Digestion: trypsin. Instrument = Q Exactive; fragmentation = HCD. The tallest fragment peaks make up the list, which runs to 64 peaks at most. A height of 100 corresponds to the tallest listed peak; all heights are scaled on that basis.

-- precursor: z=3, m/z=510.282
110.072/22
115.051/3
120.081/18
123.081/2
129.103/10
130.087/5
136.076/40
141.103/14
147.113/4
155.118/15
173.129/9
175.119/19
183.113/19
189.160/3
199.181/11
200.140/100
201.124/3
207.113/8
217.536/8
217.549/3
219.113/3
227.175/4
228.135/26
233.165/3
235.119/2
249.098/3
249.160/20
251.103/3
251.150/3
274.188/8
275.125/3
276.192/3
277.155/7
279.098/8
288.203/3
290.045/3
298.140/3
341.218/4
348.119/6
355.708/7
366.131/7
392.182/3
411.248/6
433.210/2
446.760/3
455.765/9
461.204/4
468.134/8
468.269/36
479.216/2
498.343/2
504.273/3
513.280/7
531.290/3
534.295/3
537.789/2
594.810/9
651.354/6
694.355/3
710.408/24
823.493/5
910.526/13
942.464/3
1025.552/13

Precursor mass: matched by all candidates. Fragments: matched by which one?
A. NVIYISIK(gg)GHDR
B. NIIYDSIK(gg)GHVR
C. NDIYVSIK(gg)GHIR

Option B. Count of matched b and y ions: 1 for A, 16 for B and 2 for C.

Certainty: 0.99
Assigned peaks: {"y1": 175.119, "y2": 274.188, "y3": 411.248, "y4": 468.269, "y5": 710.408, "y5++": 355.708, "y6": 823.493, "y7": 910.526, "y7++": 455.765, "y8": 1025.552, "y8++": 513.280, "y9++": 594.810, "y10++": 651.354, "b2": 228.135, "b3": 341.218, "b8++": 531.290, "y7-H2O++": 446.760, "a2": 200.140, "int SI-CO": 173.129, "int SI-H2O": 183.113, "int II-CO": 199.181, "int SI": 201.124, "int II": 227.175, "int IY-CO": 249.160, "int YD-CO": 251.103, "int IY": 277.155, "int YD": 279.098, "int YDS-H2O": 348.119, "int YDS": 366.131, "int IYD": 392.182, "int IYDS": 479.216, "imm(H)": 110.072, "imm(Y)": 136.076}